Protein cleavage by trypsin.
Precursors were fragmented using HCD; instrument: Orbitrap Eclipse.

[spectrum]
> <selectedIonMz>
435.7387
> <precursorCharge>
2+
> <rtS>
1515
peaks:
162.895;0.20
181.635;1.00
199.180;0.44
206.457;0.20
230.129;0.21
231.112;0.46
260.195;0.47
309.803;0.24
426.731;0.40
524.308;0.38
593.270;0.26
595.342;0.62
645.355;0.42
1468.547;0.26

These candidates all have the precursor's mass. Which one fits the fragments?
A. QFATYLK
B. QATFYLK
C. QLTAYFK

It's A: QFATYLK.

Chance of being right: 0.98
Annotation: {"260.195": "y2+", "524.308": "y4+", "595.342": "y5+", "593.270": "b5-H2O+", "426.731": "precursor-H2O++"}